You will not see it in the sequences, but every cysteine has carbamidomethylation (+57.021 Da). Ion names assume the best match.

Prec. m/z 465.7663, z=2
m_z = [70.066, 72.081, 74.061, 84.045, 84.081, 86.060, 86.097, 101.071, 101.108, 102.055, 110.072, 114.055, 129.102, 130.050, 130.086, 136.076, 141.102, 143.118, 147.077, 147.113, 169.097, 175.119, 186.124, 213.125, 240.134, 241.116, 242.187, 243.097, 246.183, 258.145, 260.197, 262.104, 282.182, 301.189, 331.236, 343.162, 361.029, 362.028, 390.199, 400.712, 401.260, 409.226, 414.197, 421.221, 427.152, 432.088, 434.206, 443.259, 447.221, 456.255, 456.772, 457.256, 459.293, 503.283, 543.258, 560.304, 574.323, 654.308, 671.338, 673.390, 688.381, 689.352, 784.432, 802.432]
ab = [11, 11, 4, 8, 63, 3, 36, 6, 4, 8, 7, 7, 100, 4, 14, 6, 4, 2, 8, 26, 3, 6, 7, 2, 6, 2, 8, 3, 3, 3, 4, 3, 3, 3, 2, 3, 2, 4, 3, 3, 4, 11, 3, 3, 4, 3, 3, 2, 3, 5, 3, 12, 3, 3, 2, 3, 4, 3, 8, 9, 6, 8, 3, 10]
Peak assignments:
mz,ion
147.113,y1
260.197,y2
331.236,y3
459.293,y4
574.323,y5
673.390,y6
802.432,y7
258.145,b2
671.338,b6
784.432,b7
129.102,y1-H2O
130.086,y1-NH3
242.187,y2-H2O
240.134,b2-H2O
241.116,b2-NH3
654.308,b6-NH3
101.108,a1
457.256,p-NH3 2+
343.162,internal-VDQ
414.197,internal-VDQA
72.081,Imm-V
84.045,Imm-E-H2O
84.081,Imm-K-NH3
86.097,Imm-L/I
101.071,Imm-Q
102.055,Imm-E
Interpretation: KEVDQAIK
Posterior probability: 99%
Lower-ranked matches: none close
Calculated monoisotopic mass: 929.5182 Da
Intensity explained: 69%
Bond coverage: 7 of 7
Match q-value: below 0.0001
Protein match: Thioredoxin-like protein 4B (TXNL4B, Q9NX01)
Neutral mass: 929.518 Da
Order not fixed by the main ion series: none

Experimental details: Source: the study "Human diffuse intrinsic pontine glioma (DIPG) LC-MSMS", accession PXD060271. Organism of origin: Homo sapiens. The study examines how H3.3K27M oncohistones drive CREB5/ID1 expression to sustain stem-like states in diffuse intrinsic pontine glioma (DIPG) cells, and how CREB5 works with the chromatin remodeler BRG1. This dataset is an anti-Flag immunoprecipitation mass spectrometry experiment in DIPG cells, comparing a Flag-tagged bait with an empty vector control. Enzyme used for proteolysis: trypsin. Mass spectrometer: Q Exactive HF. Fragmentation method: HCD.